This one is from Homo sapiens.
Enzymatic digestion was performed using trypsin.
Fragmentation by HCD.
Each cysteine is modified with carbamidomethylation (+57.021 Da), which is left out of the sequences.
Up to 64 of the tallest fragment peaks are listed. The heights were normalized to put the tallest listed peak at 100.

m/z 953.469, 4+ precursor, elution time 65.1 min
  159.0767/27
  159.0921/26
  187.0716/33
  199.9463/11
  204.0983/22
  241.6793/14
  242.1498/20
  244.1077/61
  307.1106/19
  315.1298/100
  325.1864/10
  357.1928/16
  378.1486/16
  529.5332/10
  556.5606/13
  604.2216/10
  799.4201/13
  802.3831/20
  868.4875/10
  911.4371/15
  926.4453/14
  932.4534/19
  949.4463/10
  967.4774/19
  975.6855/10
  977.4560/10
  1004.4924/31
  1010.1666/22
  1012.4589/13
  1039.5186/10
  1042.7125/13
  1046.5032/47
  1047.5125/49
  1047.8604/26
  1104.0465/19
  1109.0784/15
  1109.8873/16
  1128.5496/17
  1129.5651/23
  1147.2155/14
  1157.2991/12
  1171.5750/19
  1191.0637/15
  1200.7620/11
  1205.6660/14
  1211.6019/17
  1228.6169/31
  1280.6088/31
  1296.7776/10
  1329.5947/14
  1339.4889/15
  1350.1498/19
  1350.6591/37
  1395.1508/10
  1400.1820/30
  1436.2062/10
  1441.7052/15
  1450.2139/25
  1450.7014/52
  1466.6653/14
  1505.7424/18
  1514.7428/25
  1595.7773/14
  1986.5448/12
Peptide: DAQIGWIQTVEDLHERVPEKADFSPFGNSQGPSR 0.90
Modifications: none
Molecular formula: C167H252N48O55
Protein's organism: Homo sapiens
Residues whose order the peaks leave open: D1-A2, G5-W6, I7-Q8, T9-V10, E11-L13, H14-K20, A21-D22, F23-S24, G27-R34
Peaks accounted for:
  159.0767/27 "a2"
  159.0921/26 "imm(W)"
  187.0716/33 "b2"
  199.9463/11 "unassigned"
  204.0983/22 "unassigned"
  241.6793/14 "unassigned"
  242.1498/20 "unassigned"
  244.1077/61 "unassigned"
  307.1106/19 "unassigned"
  315.1298/100 "b3"
  325.1864/10 "unassigned"
  357.1928/16 "internal IGW"
  378.1486/16 "unassigned"
  529.5332/10 "unassigned"
  556.5606/13 "unassigned"
  604.2216/10 "unassigned"
  799.4201/13 "unassigned"
  802.3831/20 "y8"
  868.4875/10 "unassigned"
  911.4371/15 "unassigned"
  926.4453/14 "unassigned"
  932.4534/19 "unassigned"
  949.4463/10 "y9"
  967.4774/19 "unassigned"
  975.6855/10 "unassigned"
  977.4560/10 "unassigned"
  1004.4924/31 "unassigned"
  1010.1666/22 "unassigned"
  1012.4589/13 "unassigned"
  1039.5186/10 "unassigned"
  1042.7125/13 "unassigned"
  1046.5032/47 "y10"
  1047.5125/49 "y28^3"
  1047.8604/26 "unassigned"
  1104.0465/19 "unassigned"
  1109.0784/15 "unassigned"
  1109.8873/16 "unassigned"
  1128.5496/17 "y30^3"
  1129.5651/23 "unassigned"
  1147.2155/14 "unassigned"
  1157.2991/12 "unassigned"
  1171.5750/19 "y21^2"
  1191.0637/15 "unassigned"
  1200.7620/11 "unassigned"
  1205.6660/14 "unassigned"
  1211.6019/17 "unassigned"
  1228.6169/31 "unassigned"
  1280.6088/31 "y12"
  1296.7776/10 "unassigned"
  1329.5947/14 "unassigned"
  1339.4889/15 "unassigned"
  1350.1498/19 "y24^2"
  1350.6591/37 "y24^2 13C"
  1395.1508/10 "unassigned"
  1400.1820/30 "unassigned"
  1436.2062/10 "unassigned"
  1441.7052/15 "y26-NH3^2"
  1450.2139/25 "y26^2"
  1450.7014/52 "unassigned"
  1466.6653/14 "y14"
  1505.7424/18 "y27-NH3^2"
  1514.7428/25 "unassigned"
  1595.7773/14 "unassigned"
  1986.5448/12 "unassigned"